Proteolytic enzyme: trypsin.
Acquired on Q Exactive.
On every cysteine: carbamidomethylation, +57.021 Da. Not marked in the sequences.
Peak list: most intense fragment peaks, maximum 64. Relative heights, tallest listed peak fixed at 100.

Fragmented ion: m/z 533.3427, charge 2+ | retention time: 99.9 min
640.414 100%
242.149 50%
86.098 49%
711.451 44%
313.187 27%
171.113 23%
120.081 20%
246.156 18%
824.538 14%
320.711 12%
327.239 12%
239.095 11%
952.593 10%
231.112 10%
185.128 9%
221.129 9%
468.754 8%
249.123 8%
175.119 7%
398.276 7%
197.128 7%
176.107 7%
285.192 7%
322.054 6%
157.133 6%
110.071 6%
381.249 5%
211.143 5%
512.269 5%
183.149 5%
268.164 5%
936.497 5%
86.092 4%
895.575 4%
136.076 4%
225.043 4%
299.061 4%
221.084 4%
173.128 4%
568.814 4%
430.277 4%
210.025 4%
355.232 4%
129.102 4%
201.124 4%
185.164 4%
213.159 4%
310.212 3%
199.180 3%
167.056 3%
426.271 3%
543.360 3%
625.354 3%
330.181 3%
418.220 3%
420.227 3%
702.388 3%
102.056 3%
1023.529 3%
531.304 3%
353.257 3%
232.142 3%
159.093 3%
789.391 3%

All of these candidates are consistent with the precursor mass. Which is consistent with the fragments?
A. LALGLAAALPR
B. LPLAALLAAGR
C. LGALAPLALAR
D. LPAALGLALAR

Choice C (LGALAPLALAR).

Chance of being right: 99%
Peaks accounted for:
86.098 imm L/I
157.133 internal AL-28
171.113 b2
175.119 y1
183.149 internal PL-28
185.128 internal AL
211.143 internal PL
242.149 b3
246.156 y2
313.187 internal GALA
320.711 y6^2+
327.239 a4
355.232 b4
398.276 a5
426.271 b5
430.277 y4
543.360 y5
640.414 y6
711.451 y7
824.538 y8
895.575 y9
952.593 y10